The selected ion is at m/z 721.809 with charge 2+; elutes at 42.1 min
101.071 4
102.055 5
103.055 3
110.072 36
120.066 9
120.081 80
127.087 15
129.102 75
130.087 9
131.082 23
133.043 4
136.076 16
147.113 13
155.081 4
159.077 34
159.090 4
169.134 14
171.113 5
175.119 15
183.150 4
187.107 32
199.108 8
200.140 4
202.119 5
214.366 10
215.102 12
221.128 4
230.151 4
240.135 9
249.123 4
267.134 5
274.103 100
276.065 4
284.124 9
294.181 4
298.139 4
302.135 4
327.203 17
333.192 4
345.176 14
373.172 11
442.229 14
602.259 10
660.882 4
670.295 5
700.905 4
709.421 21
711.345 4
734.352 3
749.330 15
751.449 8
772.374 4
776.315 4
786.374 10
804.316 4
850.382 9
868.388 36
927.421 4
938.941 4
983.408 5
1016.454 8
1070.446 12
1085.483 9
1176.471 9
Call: SADVSDPTKDC[Carbamidomethyl]FT - secure, 99%
Chemical formula: C59H91N15O25S | Matched intensity: 58% | Bonds covered: 8 of 12 | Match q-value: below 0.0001 | Organism: Dreissena polymorpha | Order not shown by the fragments: S1-A2, P7-D10
Peak labels: 120.07 y1; 267.13 y2; 868.39 y7; 983.41 y8; 1070.45 y9; 159.08 b2; 274.10 b3; 373.17 b4; 1016.45 b10; 102.06 y1-H2O; 249.12 y2-H2O; 850.38 y7-H2O; 131.08 a2; 345.18 a4; 171.11 PT-CO internal; 187.11 VS internal; 199.11 PT internal; 215.10 DV internal; 230.15 TK internal; 276.07 DC[Carbamidomethyl] internal; 284.12 DVS-H2O internal; 302.14 DVS internal; 327.20 PTK internal; 442.23 DPTK internal; 602.26 PTKDC[Carbamidomethyl] internal; 749.33 PTKDC[Carbamidomethyl]F internal; 120.08 Imm-F; 133.04 Imm-C(cam)

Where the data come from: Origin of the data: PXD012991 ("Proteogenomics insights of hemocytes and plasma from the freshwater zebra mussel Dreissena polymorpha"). Species sampled: Dreissena polymorpha. The proteins had been digested by trypsin. MS instrument: Q Exactive.